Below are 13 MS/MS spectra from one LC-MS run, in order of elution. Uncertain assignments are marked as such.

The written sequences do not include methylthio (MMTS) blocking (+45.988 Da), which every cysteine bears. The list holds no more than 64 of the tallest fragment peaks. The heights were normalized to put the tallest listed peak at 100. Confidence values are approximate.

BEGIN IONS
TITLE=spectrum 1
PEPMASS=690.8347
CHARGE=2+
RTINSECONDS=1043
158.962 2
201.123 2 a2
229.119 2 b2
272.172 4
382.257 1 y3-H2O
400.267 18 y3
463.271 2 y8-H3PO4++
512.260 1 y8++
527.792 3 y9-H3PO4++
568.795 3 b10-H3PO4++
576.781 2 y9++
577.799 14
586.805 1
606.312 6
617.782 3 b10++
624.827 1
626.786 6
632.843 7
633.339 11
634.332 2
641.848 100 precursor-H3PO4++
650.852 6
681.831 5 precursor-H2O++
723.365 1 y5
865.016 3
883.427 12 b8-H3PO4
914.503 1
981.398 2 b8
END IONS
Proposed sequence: VEENSVRS(ph)PRK
Estimated probability: 95%

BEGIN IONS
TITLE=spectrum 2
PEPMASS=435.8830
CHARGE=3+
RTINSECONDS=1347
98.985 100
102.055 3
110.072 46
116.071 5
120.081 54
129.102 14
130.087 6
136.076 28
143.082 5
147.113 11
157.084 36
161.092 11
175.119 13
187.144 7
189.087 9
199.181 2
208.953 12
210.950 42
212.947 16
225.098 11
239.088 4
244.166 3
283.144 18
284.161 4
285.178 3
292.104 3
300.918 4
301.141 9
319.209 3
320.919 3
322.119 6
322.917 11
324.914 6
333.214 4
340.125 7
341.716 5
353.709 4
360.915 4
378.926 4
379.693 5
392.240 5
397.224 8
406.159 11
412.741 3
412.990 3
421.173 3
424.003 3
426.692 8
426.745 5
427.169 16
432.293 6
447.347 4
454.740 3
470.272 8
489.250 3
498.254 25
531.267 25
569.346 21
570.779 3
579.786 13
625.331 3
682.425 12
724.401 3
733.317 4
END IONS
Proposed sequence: none found

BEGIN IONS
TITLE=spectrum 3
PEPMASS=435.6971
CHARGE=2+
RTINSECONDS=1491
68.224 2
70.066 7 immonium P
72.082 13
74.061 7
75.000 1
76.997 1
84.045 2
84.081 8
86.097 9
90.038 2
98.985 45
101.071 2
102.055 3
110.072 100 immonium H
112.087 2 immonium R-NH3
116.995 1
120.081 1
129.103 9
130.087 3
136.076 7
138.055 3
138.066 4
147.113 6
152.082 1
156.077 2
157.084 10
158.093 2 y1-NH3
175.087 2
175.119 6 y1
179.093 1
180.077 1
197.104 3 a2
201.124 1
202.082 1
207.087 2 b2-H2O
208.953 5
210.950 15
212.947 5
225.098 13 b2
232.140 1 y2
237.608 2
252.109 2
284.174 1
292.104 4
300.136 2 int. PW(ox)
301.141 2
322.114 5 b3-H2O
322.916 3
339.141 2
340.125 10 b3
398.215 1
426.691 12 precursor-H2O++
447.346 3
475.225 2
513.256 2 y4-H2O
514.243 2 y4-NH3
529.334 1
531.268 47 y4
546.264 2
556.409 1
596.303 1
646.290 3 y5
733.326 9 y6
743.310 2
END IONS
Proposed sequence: HSDPW(ox)GR
Estimated probability: 70%

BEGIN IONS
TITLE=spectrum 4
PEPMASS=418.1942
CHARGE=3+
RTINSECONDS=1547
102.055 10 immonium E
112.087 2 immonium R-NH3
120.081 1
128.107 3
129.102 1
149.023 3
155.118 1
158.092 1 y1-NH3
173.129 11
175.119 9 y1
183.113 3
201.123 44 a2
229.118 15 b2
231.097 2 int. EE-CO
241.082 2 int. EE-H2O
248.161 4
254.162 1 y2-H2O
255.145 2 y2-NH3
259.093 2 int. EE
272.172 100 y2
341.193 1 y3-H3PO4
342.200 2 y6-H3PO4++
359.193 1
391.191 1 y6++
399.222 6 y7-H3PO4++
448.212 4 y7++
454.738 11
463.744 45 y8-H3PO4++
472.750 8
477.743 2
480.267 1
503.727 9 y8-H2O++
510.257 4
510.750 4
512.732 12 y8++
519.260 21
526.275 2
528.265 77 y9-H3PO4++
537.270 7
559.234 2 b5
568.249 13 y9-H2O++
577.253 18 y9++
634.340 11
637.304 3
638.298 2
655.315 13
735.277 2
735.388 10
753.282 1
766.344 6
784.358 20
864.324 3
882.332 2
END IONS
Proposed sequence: VEENSVRS(ph)PR
Estimated probability: 98%

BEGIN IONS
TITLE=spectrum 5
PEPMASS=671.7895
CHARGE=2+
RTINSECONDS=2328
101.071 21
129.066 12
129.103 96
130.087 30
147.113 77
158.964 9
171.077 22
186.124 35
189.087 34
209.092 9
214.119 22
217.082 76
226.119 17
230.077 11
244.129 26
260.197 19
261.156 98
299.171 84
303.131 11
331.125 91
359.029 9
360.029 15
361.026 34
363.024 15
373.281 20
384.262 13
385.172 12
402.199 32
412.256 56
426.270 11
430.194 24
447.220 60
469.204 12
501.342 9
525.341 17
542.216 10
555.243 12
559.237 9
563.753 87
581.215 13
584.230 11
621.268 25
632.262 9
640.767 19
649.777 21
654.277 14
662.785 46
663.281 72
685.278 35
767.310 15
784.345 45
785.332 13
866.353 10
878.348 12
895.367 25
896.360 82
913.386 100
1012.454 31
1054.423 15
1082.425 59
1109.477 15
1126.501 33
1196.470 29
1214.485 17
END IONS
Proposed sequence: not identified

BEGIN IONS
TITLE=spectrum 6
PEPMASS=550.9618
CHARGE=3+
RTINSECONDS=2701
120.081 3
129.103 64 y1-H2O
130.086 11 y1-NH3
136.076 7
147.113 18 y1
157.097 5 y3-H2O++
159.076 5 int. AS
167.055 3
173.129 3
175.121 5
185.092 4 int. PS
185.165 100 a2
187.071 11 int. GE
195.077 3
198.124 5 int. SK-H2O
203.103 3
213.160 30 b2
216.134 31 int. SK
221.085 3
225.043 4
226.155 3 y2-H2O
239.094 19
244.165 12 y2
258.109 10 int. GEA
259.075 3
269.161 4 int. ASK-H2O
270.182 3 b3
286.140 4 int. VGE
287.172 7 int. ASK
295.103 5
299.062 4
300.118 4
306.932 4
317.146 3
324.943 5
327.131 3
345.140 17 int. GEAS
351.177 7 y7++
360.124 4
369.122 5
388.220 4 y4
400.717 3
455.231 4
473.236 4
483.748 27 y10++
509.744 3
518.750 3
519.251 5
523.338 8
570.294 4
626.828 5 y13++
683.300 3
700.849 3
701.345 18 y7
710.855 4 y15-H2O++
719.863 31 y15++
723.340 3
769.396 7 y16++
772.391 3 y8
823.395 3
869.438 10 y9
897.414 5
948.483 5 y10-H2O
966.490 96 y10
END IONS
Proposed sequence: LVGEASKPPAPSEGSPK
Estimated probability: 99%
Cleavage: one end was not made by the enzyme

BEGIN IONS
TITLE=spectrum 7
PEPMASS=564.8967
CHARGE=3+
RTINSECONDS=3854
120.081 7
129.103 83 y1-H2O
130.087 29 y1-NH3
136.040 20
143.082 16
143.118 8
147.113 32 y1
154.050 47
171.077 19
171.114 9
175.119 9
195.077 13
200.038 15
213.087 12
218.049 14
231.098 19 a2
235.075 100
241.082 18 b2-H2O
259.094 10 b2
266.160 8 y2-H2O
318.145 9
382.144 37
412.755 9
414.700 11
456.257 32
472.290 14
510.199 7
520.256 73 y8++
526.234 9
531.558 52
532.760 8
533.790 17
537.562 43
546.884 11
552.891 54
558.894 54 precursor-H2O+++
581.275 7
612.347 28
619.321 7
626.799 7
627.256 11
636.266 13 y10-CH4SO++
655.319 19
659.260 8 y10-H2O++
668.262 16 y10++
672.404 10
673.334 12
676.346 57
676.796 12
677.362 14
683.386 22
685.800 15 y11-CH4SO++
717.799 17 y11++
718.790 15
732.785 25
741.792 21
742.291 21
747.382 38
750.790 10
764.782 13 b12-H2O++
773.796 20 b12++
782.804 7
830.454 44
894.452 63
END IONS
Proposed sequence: EEVCM(ox)SLKPEYHK and a calcium ion in place of two protons (+37.947 Da), position not fixed by the fragments
Estimated probability: 25%

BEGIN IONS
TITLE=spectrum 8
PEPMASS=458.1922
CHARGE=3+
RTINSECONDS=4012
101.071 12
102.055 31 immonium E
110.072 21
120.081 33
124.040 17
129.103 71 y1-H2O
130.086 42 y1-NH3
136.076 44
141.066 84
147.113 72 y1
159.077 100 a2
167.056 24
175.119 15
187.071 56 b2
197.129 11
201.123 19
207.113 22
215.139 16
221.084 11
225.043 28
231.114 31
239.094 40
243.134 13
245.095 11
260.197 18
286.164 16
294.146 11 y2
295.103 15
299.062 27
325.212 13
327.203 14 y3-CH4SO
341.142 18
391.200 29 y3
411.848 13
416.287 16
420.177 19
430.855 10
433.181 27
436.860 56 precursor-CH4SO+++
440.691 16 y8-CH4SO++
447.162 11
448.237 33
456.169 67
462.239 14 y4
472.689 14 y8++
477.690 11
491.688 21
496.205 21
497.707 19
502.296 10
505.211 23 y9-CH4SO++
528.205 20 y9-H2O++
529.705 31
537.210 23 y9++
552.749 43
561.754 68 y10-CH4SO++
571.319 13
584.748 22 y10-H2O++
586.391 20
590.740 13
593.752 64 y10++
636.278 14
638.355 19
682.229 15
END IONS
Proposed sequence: GEIEIESDAPM(ox)K + a calcium ion in place of two protons (+37.947 Da) (site open)
Estimated probability: 90%

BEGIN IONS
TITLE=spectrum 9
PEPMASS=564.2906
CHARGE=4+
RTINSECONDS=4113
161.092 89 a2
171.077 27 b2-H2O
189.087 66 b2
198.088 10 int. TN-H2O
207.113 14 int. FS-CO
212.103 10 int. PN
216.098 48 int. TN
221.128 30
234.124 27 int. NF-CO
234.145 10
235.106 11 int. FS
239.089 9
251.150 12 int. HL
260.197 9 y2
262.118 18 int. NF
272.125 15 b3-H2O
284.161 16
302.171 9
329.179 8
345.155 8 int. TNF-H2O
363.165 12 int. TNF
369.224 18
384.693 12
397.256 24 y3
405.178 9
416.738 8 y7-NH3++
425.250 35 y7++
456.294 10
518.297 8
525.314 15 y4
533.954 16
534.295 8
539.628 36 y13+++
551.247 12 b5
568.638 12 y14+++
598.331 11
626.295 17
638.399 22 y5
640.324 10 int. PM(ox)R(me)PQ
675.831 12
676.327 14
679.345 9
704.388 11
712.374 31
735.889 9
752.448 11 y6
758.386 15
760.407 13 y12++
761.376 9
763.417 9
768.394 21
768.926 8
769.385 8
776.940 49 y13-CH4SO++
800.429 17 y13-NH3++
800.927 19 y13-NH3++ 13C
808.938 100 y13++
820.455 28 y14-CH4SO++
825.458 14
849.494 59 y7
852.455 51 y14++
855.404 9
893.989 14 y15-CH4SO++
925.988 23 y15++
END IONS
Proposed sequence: TSTNFSPM(ox)R(me)PQQPNLQHLK
Estimated probability: 80%

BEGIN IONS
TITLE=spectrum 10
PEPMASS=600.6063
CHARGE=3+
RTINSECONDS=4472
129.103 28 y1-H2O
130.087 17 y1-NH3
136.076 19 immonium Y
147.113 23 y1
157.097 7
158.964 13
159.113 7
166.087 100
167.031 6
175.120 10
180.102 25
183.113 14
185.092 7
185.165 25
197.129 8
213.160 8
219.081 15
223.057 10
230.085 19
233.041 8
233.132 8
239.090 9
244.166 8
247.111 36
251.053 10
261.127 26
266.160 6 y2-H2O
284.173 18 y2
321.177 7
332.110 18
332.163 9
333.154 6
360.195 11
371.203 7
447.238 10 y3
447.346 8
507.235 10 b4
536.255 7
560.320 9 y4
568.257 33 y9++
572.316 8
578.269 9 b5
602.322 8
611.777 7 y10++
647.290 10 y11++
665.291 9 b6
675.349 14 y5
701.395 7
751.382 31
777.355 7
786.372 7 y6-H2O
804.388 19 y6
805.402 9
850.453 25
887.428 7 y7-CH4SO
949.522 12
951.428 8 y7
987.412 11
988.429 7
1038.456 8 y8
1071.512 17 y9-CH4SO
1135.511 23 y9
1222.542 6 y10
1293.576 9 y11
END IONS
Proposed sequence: VMLM(diox)ASPSM(ox)EDLYHK
Estimated probability: 55%
Close rivals: VM(diox)LMASPSM(ox)EDLYHK [30%]

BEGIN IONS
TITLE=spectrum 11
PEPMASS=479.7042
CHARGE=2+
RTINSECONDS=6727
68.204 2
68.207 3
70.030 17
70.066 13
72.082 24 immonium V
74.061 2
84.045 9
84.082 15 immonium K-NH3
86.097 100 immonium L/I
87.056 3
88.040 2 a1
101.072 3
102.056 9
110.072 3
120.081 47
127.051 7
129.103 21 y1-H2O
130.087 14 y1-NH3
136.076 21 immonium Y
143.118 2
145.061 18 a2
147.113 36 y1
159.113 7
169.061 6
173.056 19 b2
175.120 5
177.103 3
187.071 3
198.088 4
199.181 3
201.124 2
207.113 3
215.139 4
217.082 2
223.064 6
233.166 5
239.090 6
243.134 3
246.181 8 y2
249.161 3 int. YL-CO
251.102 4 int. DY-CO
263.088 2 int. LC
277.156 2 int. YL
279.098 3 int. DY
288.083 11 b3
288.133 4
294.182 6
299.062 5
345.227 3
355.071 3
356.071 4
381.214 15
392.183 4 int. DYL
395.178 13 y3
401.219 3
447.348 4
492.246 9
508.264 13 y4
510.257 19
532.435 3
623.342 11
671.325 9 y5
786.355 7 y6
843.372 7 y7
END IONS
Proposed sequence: N(deam)GDYLCVK
Estimated probability: 99%

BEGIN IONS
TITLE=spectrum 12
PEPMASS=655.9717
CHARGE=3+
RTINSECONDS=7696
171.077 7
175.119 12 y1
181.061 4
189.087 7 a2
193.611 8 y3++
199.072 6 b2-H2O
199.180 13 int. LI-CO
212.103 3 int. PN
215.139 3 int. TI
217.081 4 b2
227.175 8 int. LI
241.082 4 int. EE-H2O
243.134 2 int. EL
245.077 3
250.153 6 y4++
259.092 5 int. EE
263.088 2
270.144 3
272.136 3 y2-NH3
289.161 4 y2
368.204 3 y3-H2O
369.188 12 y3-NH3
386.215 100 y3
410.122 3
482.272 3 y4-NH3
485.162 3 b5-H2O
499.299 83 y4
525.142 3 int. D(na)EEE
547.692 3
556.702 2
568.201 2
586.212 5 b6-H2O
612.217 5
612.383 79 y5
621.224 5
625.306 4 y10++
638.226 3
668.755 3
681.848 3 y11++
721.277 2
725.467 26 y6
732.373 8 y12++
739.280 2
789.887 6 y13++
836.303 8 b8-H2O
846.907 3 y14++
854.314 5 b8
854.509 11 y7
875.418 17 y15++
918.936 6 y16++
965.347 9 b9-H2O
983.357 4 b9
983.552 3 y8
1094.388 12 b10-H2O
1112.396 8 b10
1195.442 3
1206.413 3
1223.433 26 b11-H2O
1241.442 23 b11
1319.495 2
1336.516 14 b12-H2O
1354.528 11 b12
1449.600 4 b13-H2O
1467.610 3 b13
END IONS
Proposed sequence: ESGNDTIDEEELILPNR + a sodium ion in place of a proton (+21.982 Da) (site open)
Estimated probability: 90%

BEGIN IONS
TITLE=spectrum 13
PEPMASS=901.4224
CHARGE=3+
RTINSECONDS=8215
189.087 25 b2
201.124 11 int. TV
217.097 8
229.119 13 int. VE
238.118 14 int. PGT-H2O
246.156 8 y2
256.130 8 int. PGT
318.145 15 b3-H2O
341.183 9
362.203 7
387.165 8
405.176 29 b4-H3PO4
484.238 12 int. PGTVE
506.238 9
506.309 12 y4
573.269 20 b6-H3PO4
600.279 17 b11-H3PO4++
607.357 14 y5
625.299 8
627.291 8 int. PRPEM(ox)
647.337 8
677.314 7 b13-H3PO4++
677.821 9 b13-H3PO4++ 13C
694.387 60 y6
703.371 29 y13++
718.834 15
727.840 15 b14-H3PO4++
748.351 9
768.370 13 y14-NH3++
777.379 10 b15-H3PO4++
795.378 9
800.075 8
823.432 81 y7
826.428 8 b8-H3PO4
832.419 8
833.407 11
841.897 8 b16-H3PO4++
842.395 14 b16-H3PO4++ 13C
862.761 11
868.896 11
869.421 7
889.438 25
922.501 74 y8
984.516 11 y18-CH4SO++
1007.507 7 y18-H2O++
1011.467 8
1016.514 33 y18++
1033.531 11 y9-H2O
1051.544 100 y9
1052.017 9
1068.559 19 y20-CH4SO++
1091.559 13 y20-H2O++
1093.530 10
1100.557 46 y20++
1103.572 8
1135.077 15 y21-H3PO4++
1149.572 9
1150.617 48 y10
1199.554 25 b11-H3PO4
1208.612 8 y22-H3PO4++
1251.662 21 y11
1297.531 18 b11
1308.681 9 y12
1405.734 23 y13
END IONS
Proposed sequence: STFS(ph)PAPRPEM(ox)PGTVEVESTFLAR
Estimated probability: 90%
Close rivals: STFS(ph)PAPRP(ox)EMPGTVEVESTFLAR [5%]

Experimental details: The sample was taken from Homo sapiens. The study identifies PHF3 as a reader of the phosphorylated RNA polymerase II C-terminal domain and a regulator of transcription and mRNA stability. This dataset maps the PHF3 interactome: FLAG-tagged PHF3 was transiently expressed in HEK293T cells and immunoprecipitated with anti-FLAG beads, with empty-vector immunoprecipitations as controls, across several independent experiments. Conditions of this sample: strain: HEK293T; material: cells (anti-FLAG immunoprecipitate); time: 48 h after transfection. Peptides were produced with trypsin as the protease. Spectra from Q Exactive, fragmentation method HCD.